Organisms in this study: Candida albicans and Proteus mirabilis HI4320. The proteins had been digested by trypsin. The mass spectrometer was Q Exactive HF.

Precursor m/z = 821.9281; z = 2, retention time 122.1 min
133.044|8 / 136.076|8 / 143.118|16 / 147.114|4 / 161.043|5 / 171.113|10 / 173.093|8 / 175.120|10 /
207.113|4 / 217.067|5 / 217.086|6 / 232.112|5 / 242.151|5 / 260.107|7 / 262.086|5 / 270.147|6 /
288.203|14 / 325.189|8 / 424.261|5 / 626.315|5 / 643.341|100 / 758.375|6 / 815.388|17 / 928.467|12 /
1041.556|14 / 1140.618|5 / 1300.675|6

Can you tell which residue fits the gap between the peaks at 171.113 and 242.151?
The two peaks differ by 71.038; this matches alanine (A), residue mass 71.037.

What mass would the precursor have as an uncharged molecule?
From (m/z − 1.00728) × 2 we get 1641.842 Da.

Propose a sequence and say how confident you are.
GIATC[+57.0215]VLLGDPEEIR (99%)

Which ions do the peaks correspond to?
643.341  y_5
815.388  y_7
143.118  a_2
1041.556  y_9
288.203  y_2
928.467  y_8
175.120  y_1
171.113  b_2
325.189  b_4-18
173.093  int(AT)
133.044  imm C(cam)
260.107  int(C[+57.0215]V)
758.375  y_6
1300.675  y_11
232.112  int(C[+57.0215]V-28)
1140.618  y_10
626.315  y_5-17
242.151  b_3
262.086  int(TC[+57.0215])

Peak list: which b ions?
b2 and b3.